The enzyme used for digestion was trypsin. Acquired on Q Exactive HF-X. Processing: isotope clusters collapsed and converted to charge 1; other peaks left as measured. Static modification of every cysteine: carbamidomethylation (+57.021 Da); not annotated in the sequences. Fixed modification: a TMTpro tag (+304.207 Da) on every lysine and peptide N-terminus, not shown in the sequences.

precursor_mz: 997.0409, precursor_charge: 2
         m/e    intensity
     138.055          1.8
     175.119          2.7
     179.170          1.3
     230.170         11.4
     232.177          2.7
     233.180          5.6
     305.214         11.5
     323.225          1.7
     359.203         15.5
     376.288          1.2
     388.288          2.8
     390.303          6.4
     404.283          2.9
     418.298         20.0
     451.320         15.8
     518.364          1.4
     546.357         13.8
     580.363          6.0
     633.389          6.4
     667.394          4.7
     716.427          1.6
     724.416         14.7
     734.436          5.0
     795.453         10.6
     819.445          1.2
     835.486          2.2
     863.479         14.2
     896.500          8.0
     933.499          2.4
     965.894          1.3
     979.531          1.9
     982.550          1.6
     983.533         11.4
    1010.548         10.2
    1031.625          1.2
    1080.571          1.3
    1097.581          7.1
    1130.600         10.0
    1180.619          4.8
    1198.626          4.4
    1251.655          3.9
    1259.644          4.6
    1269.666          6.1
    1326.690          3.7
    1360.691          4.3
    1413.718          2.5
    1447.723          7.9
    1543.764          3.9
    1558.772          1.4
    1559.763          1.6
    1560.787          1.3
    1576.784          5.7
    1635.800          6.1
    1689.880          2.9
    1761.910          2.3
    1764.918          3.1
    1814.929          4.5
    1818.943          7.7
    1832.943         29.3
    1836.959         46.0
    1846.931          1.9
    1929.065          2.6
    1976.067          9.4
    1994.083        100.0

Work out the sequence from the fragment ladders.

Taking the precursor at m/z 997.0409 with its charge of 2+, we get a neutral mass of 1992.067 Da.

For the y series, read from the C-terminus and start from water plus a proton (19.018):
y1 451.320: +432.302 = K(+304.21)
y2 580.363: +129.043 = E
y3 667.394: +87.031 = S
y4 724.416: +57.022 = G
y5 795.453: +71.037 = A
y6 896.500: +101.047 = T
y7 983.533: +87.033 = S
y8 1130.600: +147.067 = F
y9 1259.644: +129.044 = E
y10 1360.691: +101.047 = T
y11 1447.723: +87.032 = S
What is left from the last y ion to MH+: 545.35 = a mass that would fit L/I + Q, after taking off the terminal +304.21

b-ion ladder, read starting at the N-terminus, from a single proton (1.007):
b1 418.298: +417.291 = L/I with the terminal +304.21
b2 546.357: +128.059 = Q
b3 633.389: +87.032 = S
b4 734.436: +101.047 = T
b5 863.479: +129.043 = E
b6 1010.548: +147.069 = F
b7 1097.581: +87.033 = S
b8 1198.626: +101.045 = T
b9 1269.666: +71.040 = A
b10 1326.690: +57.024 = G
b11 1413.718: +87.028 = S
From the end of the b ladder to the whole peptide (MH+, less water): 561.35 = a mass that would fit E + K(+304.21)

For the matched peptide, LQSTEFSTAGSEK, the calculated mass is 1992.066 Da. The masses do not tell L from I, so that choice is not read from the ladders.

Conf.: 99%
Explained peaks:
- 451.32: y_1
- 580.36: y_2
- 667.39: y_3
- 724.42: y_4
- 795.45: y_5
- 896.50: y_6
- 983.53: y_7
- 1130.60: y_8
- 1259.64: y_9
- 1360.69: y_10
- 1447.72: y_11
- 418.30: b_1
- 546.36: b_2
- 633.39: b_3
- 734.44: b_4
- 863.48: b_5
- 1010.55: b_6
- 1097.58: b_7
- 1198.63: b_8
- 1269.67: b_9
- 1326.69: b_10
- 1413.72: b_11
- 716.43: b_4-H2O
- 1180.62: b_8-H2O
- 1251.66: b_9-H2O
- 390.30: a_1
- 518.36: a_2
- 835.49: a_5
- 982.55: a_6
- 305.21: intact tag